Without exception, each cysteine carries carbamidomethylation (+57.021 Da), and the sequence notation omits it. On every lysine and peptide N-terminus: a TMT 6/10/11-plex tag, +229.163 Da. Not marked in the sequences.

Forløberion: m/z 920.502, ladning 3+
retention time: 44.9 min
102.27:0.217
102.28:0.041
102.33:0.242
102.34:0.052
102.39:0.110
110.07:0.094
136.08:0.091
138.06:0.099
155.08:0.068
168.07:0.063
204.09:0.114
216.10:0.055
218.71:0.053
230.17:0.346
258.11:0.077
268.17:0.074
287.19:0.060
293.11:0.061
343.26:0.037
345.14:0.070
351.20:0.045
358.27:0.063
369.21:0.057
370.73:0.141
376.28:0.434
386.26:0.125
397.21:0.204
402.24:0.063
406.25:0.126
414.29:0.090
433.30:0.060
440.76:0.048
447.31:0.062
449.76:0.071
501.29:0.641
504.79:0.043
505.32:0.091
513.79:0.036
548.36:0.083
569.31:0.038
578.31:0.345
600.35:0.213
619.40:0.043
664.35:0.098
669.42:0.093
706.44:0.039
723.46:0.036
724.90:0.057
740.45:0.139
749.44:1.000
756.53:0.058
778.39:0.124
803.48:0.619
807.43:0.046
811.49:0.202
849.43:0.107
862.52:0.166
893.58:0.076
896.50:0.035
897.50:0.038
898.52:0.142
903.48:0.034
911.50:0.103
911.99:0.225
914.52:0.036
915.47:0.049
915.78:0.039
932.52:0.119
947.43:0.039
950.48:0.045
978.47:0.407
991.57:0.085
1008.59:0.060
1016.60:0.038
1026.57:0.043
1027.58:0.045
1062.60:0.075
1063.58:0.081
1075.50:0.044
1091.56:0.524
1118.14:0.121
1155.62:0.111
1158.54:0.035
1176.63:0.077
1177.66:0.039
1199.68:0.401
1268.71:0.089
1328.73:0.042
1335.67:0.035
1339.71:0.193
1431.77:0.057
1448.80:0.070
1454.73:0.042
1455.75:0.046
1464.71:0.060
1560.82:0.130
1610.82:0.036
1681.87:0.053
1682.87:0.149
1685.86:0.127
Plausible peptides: {"IAPSAAASQELYEPGLEPSATAK": 0.99}
Calculated mass: 2758.4795 Da
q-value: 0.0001
From protein: Spectrin repeat containing nuclear envelope protein 1 (Syne1, A0ABK0LEP2)
Location: 5917-5939
Measured neutral mass: 2758.484 Da
Labelled peaks:
immonium Y 136.08
tag ion 230.17
internal-PGL 268.17
b1 343.26
internal-SQE 345.14
y1-H2O 358.27
y1 376.28
internal-EPGL 397.21
y6(2+) 402.24
b2 414.29
y2 447.31
y3 548.36
y10(2+) 600.35
y4 619.40
b5 669.42
y5 706.44
b6 740.45
y6 803.48
b7 811.49
b8 898.52
y7-H2O 914.52
y7 932.52
b9 1026.57
b9 13C 1027.58
b10 1155.62
y10 1199.68
b11 1268.71
y11 1328.73
b12 1431.77
b13 1560.82

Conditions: The specimen is from Rattus norvegicus. Sample details: material: adenohypophysis; multiplexed conditions: negative control and GnRH (gonadorelin) treated. Digestion enzyme: trypsin. Data were collected with HCD fragmentation on Q Exactive HF.